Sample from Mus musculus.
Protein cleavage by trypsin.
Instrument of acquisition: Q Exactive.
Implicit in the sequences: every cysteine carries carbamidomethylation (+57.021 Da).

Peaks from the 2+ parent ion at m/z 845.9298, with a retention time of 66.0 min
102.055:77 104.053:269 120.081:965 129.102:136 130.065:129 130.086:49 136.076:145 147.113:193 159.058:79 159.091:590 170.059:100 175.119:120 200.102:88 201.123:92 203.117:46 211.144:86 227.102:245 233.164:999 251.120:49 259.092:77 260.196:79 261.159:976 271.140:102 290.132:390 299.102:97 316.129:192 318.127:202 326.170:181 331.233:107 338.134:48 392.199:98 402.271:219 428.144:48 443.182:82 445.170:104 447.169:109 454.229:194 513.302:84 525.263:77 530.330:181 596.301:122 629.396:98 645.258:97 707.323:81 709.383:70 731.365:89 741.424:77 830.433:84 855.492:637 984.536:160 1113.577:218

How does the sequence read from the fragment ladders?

The neutral mass calculated from the precursor m/z 845.9298 and charge 2+ is 1689.845 Da.

In the y series, reading runs from the C-terminus and begins at water plus a proton (19.018):
y1 147.113: +128.095 = K
y2 260.196: +113.083 = L/I
y3 331.233: +71.037 = A
y4 402.271: +71.038 = A
y5 530.330: +128.059 = Q
y6 629.396: +99.066 = V
y8 855.492: +226.096 = perhaps E + P (order unknown)
y9 984.536: +129.044 = E
y10 1113.577: +129.041 = E
Step from the last y ion to MH+: 577.28 = unidentified residues

b ladder (N-terminus first), start = proton (1.007):
b2 261.159: +260.152 = perhaps F + L/I (order unknown)
b3 392.199: +131.040 = M
b5 707.323: +315.124 = perhaps E + W (order unknown)

Joining the ladders at b 392.199 and y 1113.577: 186.08 = W

Reading, N- to C-terminus: <gap 260.152>MWEE<gap 226.096>VQAALK (unresolved stretches are given as masses). Mass does not tell L from I, so L stands for either.

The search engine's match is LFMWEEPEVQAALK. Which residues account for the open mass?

The gap of 260.152 is LF, calculated 260.152.
The gap of 226.096 is PE, calculated 226.095.
Total: 1689.844 Da calculated, 1689.845 Da from the precursor.

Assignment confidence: 99%
Fragment annotation:
233.164,a2
261.159,b2
120.081,Imm-F
855.492,y8
159.091,Imm-W
290.132,internal-MW-CO
104.053,Imm-M
227.102,internal-EP
402.271,y4
1113.577,y10
318.127,internal-MW
454.229,internal-PEVQ
147.113,y1
316.129,internal-WE
326.170,internal-PEV
530.330,y5
984.536,y9
129.102,y1-H2O
596.301,internal-PEVQAA
447.169,internal-MWE
331.233,y3
445.170,internal-WEE
271.140,internal-QAA
629.396,y6
392.199,b3
200.102,internal-QA
513.302,y5-NH3
707.323,b5
260.196,y2
259.092,internal-EE
102.055,Imm-E
525.263,internal-PEVQA
130.086,y1-NH3